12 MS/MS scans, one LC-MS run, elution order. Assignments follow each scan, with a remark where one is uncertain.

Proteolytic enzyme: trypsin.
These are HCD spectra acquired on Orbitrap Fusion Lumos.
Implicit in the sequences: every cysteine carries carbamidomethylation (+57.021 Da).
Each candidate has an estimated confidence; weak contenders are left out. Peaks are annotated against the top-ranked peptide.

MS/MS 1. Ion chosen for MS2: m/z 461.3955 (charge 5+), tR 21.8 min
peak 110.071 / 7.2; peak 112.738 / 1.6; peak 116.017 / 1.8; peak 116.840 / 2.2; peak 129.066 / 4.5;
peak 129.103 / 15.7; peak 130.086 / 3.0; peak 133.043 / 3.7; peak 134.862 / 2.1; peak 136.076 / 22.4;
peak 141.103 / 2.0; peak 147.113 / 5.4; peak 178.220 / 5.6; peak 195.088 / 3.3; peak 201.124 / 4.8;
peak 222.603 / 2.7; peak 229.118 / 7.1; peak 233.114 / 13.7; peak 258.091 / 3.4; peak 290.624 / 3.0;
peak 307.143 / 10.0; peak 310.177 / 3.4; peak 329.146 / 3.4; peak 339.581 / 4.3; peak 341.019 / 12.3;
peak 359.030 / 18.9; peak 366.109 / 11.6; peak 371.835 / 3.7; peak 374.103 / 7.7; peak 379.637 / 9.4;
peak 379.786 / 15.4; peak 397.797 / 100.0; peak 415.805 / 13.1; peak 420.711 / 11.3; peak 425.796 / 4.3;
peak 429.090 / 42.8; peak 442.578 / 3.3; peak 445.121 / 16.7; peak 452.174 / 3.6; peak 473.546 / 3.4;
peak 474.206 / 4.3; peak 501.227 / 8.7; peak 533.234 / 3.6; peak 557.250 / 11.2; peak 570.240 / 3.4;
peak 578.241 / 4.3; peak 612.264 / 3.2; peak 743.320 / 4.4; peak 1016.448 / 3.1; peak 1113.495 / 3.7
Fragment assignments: 136.08 [imm(Y)]; 129.10 [y1-H2O]; 557.25 [y9(2+)]; 307.14 [y2]; 501.23 [y4]; 110.07 [imm(H)]; 147.11 [y1]; 743.32 [y6]; 371.84 [y9(3+)]; 1113.50 [y9]; 133.04 [imm(C(cam))]; 612.26 [y5-NH3]; 1016.45 [y8]; 130.09 [y1-NH3]; 222.60 [y3(2+)]
Ranking: {"YKDGDQCEGHPCLNQGHCK": "high"}

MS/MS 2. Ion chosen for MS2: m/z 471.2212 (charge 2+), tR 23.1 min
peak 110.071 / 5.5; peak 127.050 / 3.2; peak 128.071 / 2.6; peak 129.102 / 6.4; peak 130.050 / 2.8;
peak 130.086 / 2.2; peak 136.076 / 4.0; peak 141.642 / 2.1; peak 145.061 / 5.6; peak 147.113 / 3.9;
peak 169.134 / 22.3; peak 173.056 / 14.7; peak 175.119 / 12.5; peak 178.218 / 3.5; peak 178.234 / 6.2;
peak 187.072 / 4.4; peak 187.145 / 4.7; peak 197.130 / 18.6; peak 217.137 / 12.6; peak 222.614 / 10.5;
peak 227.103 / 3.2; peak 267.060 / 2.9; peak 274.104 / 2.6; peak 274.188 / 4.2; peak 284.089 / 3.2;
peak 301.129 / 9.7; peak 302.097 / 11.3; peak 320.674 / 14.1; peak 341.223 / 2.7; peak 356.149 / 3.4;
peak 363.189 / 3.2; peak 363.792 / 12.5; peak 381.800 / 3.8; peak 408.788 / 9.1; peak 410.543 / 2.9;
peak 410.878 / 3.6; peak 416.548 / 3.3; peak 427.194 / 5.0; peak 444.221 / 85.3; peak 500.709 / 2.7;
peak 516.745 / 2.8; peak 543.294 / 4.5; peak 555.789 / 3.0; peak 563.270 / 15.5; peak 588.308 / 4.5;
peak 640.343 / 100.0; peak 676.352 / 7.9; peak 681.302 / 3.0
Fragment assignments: 640.34 [y6]; 444.22 [y4]; 169.13 [internal PV-CO]; 197.13 [internal PV]; 173.06 [b2]; 320.67 [y6(2+)]; 175.12 [y1]; 302.10 [b3]; 222.61 [y4(2+)]; 145.06 [a2]; 427.19 [y4-NH3]; 543.29 [y5]; 187.07 [internal GE]; 284.09 [b3-H2O]; 227.10 [internal EP]; 274.10 [a3]
Ranking: {"DGEPVPGDR": "very high"}

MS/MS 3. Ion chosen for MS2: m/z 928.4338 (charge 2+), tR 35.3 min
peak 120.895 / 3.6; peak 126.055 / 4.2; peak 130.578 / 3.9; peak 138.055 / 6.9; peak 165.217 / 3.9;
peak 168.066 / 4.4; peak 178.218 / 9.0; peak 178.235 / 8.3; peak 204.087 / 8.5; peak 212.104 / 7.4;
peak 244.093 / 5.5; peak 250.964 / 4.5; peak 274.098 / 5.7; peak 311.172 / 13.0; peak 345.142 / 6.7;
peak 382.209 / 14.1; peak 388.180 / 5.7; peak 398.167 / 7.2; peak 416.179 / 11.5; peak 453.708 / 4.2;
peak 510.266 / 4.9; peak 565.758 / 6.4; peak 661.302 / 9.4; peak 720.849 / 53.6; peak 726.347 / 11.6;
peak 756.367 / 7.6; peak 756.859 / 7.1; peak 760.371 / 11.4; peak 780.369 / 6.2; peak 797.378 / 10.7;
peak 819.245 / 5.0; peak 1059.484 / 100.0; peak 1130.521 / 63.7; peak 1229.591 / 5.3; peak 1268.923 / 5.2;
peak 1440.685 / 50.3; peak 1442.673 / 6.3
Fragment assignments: 1059.48 [y12]; 1130.52 [y13]; 720.85 [y16(2+)]; 1440.69 [y16]; 382.21 [internal APNV]; 311.17 [internal PNV]; 726.35 [b8]; 416.18 [b5]; 760.37 [y9]; 797.38 [b9]; 661.30 [y8]; 756.37 [y17(2+)]; 212.10 [internal PN]; 398.17 [b5-H2O]; 345.14 [b4]; 565.76 [y13(2+)]; 244.09 [internal DGA]; 1229.59 [y14]
Ranking: {"TDGAAPNVAPSDVGGGGGSNR": "high"}

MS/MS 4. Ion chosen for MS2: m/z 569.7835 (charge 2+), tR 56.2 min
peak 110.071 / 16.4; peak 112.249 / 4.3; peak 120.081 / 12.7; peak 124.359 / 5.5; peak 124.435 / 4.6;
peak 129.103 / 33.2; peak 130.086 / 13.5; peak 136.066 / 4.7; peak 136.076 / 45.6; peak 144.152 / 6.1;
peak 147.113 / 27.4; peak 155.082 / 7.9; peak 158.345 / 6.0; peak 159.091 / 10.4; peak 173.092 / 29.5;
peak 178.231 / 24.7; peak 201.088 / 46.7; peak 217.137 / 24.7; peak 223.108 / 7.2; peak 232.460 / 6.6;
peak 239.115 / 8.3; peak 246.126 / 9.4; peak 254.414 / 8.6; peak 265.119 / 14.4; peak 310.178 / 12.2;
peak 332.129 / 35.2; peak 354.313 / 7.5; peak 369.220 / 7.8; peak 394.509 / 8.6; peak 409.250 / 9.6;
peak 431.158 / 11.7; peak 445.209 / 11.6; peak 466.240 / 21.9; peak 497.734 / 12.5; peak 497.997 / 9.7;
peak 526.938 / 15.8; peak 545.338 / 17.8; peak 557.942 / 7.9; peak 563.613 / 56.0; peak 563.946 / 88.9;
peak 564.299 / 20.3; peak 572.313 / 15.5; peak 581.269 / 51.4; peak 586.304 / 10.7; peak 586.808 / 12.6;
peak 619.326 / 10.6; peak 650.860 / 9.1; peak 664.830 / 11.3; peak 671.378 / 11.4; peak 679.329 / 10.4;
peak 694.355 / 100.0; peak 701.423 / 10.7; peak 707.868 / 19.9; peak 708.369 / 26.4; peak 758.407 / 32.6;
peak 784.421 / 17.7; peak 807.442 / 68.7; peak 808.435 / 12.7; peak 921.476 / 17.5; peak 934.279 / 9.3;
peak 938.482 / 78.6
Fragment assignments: 694.36 [y5]; 938.48 [y7]; 807.44 [y6]; 581.27 [y4]; 201.09 [b2]; 136.08 [imm(Y)]; 332.13 [b3]; 173.09 [a2]; 466.24 [y3]; 445.21 [b4]
Ranking: {"AEMLLDQYR": "very high"}

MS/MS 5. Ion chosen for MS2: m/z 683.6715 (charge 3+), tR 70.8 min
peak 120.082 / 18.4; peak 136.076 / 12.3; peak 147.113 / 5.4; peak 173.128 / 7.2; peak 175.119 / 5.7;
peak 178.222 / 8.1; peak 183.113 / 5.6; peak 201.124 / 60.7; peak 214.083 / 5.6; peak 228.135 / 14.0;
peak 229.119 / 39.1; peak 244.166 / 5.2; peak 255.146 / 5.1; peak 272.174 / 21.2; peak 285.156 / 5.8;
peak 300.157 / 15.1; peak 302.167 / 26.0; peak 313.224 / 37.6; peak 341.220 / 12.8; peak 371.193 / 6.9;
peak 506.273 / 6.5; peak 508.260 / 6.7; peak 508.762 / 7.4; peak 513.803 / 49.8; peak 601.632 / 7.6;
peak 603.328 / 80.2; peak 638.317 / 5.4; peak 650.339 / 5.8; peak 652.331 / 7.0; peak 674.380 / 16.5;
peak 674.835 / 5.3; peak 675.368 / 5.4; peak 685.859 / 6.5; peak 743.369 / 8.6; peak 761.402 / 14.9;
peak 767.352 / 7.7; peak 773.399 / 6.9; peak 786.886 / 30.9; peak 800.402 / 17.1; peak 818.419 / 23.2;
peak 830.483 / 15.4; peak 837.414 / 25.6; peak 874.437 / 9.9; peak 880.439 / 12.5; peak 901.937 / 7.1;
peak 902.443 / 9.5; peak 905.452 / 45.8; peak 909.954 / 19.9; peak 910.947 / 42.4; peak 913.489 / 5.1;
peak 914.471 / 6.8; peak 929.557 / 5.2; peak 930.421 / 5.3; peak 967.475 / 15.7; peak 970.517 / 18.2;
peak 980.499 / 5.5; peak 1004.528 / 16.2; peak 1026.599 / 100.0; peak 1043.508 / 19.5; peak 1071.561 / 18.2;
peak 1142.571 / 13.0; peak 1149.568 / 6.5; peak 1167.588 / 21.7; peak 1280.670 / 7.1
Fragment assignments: 201.12 [a2]; 910.95 [y17(2+)]; 229.12 [b2]; 786.89 [y15(2+)]; 837.41 [y16(2+)]; 120.08 [imm(F)]; 970.52 [y9]; 1071.56 [y10]; 800.40 [y7]; 967.48 [y18(2+)]; 902.44 [y17-NH3(2+)]; 743.37 [y14(2+)]; 901.94 [y17-H2O(2+)]; 685.86 [y13(2+)]; 650.34 [y12(2+)]; 175.12 [y1]; 913.49 [y8]
Ranking: {"DIFTSDADLTGISNHSSIR": "very high"}
Probably co-isolated: LDAAMAGHIYVSGSAPSFPR (3+, m/z 683.01): 272.17 [y2]; 300.16 [b3]; 371.19 [b4]; 506.27 [y4]; 603.33 [y5]; 761.40 [y7]; 767.35 [b8]; 818.42 [y8]; 880.44 [b9]; 905.45 [y9]; 1043.51 [b10]; 1142.57 [b11]; 1167.59 [y11]; 1280.67 [y12]

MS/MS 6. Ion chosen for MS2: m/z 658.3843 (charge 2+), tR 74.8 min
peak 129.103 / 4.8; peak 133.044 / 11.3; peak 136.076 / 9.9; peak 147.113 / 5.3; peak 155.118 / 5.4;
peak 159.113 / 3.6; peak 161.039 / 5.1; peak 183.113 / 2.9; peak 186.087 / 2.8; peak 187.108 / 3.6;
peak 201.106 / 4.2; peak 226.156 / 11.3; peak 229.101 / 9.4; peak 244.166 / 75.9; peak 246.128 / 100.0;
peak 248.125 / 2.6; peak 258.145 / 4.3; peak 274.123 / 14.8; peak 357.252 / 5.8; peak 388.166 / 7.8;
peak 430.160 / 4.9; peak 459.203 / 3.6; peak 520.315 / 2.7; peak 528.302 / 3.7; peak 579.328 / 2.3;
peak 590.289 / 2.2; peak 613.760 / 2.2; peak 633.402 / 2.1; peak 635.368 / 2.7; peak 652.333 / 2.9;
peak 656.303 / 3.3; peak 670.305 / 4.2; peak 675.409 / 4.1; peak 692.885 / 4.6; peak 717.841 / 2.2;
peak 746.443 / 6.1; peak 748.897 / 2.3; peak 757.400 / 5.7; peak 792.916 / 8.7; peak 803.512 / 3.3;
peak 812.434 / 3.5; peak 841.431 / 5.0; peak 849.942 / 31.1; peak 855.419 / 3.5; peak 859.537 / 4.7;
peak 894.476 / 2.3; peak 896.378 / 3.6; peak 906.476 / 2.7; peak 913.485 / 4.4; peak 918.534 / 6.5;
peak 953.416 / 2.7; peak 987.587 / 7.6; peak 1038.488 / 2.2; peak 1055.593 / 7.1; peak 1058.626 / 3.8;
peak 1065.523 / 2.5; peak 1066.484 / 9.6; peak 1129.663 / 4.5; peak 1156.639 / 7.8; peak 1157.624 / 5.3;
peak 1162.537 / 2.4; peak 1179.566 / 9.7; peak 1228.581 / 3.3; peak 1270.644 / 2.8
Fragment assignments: 987.59 [y10]; 746.44 [y7]; 147.11 [y1]; 129.10 [y1-H2O]; 1129.66 [y12]; 258.15 [b3]; 675.41 [y6]; 1058.63 [y11]; 159.11 [a2]; 187.11 [b2]
Ranking: {"SVAAGALASLSQLK": "high"}

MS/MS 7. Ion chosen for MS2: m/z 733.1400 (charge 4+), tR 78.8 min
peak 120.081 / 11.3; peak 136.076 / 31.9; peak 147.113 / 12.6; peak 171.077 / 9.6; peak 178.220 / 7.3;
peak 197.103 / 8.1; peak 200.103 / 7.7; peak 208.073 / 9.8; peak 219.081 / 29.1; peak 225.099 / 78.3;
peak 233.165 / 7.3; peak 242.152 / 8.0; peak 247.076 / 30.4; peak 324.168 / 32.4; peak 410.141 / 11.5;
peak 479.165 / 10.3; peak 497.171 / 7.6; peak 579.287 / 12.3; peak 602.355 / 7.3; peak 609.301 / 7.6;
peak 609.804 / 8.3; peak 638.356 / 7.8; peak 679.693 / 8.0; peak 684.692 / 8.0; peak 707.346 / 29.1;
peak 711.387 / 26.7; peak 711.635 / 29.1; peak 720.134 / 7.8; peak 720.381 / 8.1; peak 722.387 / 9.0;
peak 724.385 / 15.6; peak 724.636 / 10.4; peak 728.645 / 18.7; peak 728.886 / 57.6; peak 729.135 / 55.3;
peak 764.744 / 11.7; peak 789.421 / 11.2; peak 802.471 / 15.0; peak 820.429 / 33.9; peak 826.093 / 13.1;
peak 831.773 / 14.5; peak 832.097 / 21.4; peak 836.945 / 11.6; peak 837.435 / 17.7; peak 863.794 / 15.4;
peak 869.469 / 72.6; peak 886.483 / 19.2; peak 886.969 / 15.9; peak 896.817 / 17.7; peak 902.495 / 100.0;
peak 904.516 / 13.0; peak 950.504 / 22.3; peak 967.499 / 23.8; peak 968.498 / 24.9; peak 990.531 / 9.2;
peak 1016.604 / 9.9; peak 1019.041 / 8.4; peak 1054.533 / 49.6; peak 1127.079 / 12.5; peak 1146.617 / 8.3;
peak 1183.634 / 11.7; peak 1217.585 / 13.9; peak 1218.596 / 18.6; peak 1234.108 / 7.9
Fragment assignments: 902.50 [y23(3+)]; 225.10 [b2]; 869.47 [y22(3+)]; 728.89 [p-NH3(4+)]; 729.14 [p-NH3(4+) iso1]; 324.17 [b3]; 711.64 [y24(4+) iso1]; 711.39 [y24(4+)]; 950.50 [y16(2+)]; 886.48 [y15(2+)]; 728.65 [p-H2O(4+)]; 831.77 [y21(3+)]; 147.11 [y1]; 764.74 [b19(3+)]; 836.95 [y14(2+)]; 120.08 [imm(F)]; 990.53 [y9-H2O]; 1019.04 [y17(2+)]; 1146.62 [b19(2+)]; 197.10 [a2]; 679.69 [y17(3+)]; 242.15 [internal LQ]; 638.36 [y6]
Ranking: {"SHVLQLTNHQVHRLEEELQFSLGSK": "high"}
Probably co-isolated: DMYSFLQDM(ox)GLK (2+, m/z 732.33): 247.08 [b2]; 410.14 [b3]; 497.17 [b4]; 579.29 [y5]; 707.35 [y6]; 820.43 [y7]; 967.50 [y8]; 1054.53 [y9]

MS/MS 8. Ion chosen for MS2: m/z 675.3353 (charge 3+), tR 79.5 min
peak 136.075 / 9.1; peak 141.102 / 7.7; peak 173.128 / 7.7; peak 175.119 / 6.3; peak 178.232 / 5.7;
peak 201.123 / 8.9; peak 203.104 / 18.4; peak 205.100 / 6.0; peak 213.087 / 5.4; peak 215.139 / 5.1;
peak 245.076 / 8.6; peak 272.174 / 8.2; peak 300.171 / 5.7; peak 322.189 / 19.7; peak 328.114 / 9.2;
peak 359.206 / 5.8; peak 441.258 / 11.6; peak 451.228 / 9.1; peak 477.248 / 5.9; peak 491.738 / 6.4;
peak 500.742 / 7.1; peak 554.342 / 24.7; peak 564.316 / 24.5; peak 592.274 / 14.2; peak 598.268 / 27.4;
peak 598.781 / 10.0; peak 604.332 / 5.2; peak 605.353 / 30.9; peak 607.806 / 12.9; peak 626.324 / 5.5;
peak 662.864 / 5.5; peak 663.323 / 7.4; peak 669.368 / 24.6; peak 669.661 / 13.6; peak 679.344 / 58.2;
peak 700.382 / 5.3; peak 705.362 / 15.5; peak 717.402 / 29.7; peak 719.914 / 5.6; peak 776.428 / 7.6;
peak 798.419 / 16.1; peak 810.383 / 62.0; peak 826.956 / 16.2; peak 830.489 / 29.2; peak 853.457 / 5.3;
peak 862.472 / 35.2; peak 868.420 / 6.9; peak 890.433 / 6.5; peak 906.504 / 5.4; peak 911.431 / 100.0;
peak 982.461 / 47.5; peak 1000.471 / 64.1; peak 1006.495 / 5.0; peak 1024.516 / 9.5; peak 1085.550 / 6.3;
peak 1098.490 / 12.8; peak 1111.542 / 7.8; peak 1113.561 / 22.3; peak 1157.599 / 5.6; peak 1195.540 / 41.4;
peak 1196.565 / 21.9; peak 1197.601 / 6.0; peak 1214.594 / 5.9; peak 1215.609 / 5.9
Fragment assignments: 911.43 [y7]; 1000.47 [b9]; 810.38 [y6]; 679.34 [y5]; 982.46 [b9-H2O]; 554.34 [b5]; 669.37 [b6]; 564.32 [y4]; 1113.56 [b10]; 322.19 [y2]; 798.42 [b7]; 669.66 [p-NH3(3+)]; 607.81 [b11(2+)]; 441.26 [b4]; 1024.52 [y8]; 451.23 [y3]; 201.12 [internal SL]; 245.08 [internal DE]; 1111.54 [y9]; 173.13 [internal SL-CO]; 500.74 [b9(2+)]; 491.74 [b9-H2O(2+)]; 175.12 [y1]; 1214.59 [b11]; 215.14 [internal LT]; 1006.50 [y8-H2O]
Ranking: {"RVNALDEDSLTMDLEFR": "very high"}
Probably co-isolated: QLHPQLLPDDYLDCLGK (3+, m/z 675.68): 477.25 [y4]; 592.27 [y5]; 705.36 [y6]; 717.40 [b6]; 830.49 [b7]; 868.42 [y7]; 1157.60 [b10]; 1195.54 [y10]

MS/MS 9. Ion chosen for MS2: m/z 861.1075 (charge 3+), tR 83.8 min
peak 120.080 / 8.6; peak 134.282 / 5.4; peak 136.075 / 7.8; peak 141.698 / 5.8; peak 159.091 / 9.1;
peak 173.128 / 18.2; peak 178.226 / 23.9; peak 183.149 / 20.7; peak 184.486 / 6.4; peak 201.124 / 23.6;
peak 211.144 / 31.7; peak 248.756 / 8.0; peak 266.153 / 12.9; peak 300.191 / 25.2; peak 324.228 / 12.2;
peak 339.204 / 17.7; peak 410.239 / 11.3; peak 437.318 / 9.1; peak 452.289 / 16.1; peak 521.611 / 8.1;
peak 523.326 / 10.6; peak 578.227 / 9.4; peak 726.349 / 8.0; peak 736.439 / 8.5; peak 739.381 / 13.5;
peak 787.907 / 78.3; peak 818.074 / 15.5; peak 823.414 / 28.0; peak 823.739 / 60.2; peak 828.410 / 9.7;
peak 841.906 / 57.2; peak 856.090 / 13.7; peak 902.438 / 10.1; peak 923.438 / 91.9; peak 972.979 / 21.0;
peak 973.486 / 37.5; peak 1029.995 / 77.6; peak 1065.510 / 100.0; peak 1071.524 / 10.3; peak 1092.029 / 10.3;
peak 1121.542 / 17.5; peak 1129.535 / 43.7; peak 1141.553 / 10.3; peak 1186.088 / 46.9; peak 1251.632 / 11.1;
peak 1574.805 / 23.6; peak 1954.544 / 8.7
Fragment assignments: 1065.51 [y18(2+)]; 923.44 [y15(2+)]; 1030.00 [y17(2+)]; 841.91 [y14(2+)]; 1186.09 [y20(2+)]; 1129.54 [y19(2+)]; 973.49 [y16(2+) iso1]; 211.14 [b2]; 823.41 [y21(3+)]; 972.98 [y16(2+)]; 183.15 [a2]; 339.20 [internal PLQ]; 452.29 [b4]; 266.15 [y4(2+)]; 324.23 [b3]; 410.24 [internal PLQA]; 523.33 [b5]; 736.44 [b7]; 136.08 [imm(Y)]
Ranking: {"LPLQANVYPMTTMAYIQDAERR": "high"}

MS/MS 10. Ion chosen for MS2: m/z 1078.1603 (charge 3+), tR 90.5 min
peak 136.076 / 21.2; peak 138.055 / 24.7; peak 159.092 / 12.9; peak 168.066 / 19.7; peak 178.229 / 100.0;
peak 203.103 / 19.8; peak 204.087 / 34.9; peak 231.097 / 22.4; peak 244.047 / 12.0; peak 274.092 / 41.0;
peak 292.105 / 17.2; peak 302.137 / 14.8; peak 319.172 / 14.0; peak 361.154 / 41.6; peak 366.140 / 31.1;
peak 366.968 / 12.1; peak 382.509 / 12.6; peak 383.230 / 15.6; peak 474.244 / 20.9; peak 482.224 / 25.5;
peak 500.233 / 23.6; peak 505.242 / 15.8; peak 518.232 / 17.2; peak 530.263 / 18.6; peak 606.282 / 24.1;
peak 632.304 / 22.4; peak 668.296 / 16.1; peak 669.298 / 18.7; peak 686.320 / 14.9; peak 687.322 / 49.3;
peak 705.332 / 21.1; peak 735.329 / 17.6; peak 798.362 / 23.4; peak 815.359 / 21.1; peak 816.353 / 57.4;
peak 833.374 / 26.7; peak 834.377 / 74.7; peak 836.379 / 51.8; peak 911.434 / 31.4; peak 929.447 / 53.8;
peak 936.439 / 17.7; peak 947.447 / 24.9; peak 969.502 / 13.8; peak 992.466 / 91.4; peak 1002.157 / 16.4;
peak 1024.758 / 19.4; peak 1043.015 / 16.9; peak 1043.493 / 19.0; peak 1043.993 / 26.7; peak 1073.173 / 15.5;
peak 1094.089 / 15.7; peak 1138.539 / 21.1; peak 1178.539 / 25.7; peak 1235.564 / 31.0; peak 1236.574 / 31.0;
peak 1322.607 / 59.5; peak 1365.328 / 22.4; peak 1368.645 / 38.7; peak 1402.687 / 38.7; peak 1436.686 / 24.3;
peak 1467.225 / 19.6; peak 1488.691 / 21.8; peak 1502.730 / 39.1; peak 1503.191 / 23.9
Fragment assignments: 992.47 [y10]; 1322.61 [y13]; 836.38 [y8]; 361.15 [b3]; 1235.56 [y12]; 1236.57 [y23-H2O(2+)]; 1178.54 [y11]; 1436.69 [y27(2+)]; 606.28 [y6]; 136.08 [imm(Y)]; 474.24 [b4]; 735.33 [y7]; 668.30 [b6-H2O]; 505.24 [y5]; 686.32 [b6]; 319.17 [y3]; 159.09 [imm(W)]
Ranking: {"TVCLPDGPFLSGTECYISGWGVTETGEGSR": "high"}

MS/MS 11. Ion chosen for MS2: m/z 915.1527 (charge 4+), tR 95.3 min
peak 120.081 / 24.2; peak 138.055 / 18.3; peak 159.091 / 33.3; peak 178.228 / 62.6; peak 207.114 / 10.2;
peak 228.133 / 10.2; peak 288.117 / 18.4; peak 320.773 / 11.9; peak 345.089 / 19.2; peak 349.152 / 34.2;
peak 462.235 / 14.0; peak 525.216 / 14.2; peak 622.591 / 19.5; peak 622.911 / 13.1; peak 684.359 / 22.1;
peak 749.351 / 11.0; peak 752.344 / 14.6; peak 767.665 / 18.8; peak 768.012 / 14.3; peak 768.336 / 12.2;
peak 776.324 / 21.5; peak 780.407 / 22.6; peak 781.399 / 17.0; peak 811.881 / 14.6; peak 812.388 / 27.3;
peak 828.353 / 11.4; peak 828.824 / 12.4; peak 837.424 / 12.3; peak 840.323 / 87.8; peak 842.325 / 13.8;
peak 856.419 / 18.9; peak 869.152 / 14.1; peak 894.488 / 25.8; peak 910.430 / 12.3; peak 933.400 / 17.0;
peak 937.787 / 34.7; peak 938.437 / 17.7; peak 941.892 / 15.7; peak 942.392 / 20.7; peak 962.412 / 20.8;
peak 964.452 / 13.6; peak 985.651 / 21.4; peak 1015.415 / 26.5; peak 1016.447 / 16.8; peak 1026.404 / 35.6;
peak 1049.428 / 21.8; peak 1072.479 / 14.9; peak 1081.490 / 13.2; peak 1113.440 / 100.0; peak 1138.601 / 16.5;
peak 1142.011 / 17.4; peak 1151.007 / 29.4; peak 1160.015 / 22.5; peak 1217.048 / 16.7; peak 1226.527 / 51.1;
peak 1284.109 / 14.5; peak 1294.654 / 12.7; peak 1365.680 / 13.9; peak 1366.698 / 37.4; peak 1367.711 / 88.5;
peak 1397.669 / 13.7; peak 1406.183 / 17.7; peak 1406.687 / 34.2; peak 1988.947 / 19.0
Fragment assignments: 1113.44 [y9]; 840.32 [y7]; 1226.53 [y10]; 1026.40 [y8]; 159.09 [imm(W)]; 1151.01 [b23-H2O(2+)]; 1015.42 [b20-H2O(2+)]; 120.08 [imm(F)]; 1160.02 [b23(2+)]; 776.32 [y7-CH4SO]; 962.41 [y8-CH4SO]; 942.39 [b19-NH3(2+)]; 345.09 [b3-H2O]; 941.89 [b19-H2O(2+)]; 525.22 [y4]; 1397.67 [y25(2+)]; 964.45 [y17-H2O(2+)]; 828.35 [b16(2+)]; 749.35 [y13(2+)]
Ranking: {"DSCQGDSGGPHVTEVEGTSFLTGIISWGEECAM(ox)K": "low"}

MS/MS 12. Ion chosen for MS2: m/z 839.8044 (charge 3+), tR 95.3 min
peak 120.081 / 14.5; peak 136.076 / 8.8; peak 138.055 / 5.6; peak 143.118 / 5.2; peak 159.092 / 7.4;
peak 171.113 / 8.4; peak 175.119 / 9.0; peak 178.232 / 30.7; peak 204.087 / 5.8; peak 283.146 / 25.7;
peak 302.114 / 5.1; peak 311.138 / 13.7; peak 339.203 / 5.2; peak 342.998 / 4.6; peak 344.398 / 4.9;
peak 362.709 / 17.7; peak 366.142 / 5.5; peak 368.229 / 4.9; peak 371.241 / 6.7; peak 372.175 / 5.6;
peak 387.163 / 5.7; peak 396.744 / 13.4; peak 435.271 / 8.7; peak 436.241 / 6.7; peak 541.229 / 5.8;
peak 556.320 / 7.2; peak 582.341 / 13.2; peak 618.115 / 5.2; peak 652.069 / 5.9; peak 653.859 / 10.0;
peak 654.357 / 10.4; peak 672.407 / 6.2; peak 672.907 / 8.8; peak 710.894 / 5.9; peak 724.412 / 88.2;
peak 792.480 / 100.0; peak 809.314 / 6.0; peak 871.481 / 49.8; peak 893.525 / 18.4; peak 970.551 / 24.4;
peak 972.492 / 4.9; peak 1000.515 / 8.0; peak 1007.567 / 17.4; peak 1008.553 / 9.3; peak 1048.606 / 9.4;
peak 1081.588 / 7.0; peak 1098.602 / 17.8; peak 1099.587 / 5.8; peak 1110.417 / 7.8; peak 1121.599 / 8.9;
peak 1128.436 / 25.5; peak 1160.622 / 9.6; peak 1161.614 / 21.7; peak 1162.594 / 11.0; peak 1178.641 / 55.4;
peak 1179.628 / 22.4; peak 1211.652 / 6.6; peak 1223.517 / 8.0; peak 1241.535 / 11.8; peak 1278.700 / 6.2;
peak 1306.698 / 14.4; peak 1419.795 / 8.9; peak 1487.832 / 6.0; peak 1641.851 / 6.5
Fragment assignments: 724.41 [y7]; 871.48 [y8]; 970.55 [y9]; 1098.60 [y10]; 362.71 [y7(2+)]; 120.08 [imm(F)]; 1306.70 [b13]; 654.36 [b13(2+) iso1]; 653.86 [b13(2+)]; 1048.61 [b11]; 175.12 [y1]; 1419.80 [b14]; 171.11 [b2]; 556.32 [y5]; 1081.59 [y10-NH3]; 436.24 [y8(2+)]; 371.24 [y3]; 1278.70 [a13]; 372.18 [internal IEE]; 143.12 [a2]; 339.20 [b4-H2O]
Ranking: {"AVSVGTAVHIIEELQVFPAGQPVR": "high"}
Probably co-isolated: FYTEDGNWDLVGNNTPIFFIR (3+, m/z 840.08): 311.14 [b2]; 435.27 [y3]; 541.23 [b4]; 582.34 [y4]; 792.48 [y6]; 893.53 [y7]; 1007.57 [y8]; 1128.44 [b9]